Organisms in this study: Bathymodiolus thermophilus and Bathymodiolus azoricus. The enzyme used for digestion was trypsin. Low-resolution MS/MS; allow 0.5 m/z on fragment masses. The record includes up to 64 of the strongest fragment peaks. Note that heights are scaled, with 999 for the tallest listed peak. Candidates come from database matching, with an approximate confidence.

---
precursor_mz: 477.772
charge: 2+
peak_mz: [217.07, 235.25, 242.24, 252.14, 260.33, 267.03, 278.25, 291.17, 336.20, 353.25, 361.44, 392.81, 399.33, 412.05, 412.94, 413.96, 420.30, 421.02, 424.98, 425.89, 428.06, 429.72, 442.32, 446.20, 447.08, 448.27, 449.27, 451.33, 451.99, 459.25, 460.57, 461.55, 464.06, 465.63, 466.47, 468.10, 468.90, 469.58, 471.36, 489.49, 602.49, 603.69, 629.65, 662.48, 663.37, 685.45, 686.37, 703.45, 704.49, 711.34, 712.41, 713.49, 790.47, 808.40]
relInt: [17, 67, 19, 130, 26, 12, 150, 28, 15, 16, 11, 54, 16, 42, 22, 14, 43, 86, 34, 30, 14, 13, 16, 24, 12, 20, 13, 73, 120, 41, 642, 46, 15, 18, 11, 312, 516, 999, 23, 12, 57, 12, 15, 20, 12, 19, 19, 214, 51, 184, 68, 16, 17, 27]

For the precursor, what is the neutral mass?
Evaluating 2 × (m/z − 1.00728) gives 953.529 Da.

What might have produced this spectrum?
NHTLQTLK (prob. 99%)

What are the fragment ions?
{"235.25": "b(2)-NH3", "252.14": "b(2)", "260.33": "y(2)", "421.02": "y(7)++", "468.90": "precursor-H2O++", "471.36": "y(4)-H2O", "602.49": "y(5)", "603.69": "y(5) isotope", "703.45": "y(6)", "704.49": "y(6) isotope", "808.40": "b(7)"}

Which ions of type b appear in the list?
b2 and b7.

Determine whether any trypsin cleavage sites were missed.
Count: 0.

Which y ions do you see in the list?
y2, y5, y6 and y7.

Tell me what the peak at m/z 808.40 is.
The signal at m/z 808.40 corresponds to b(7), namely the first 7 residues (NHTLQTL), charge 1+.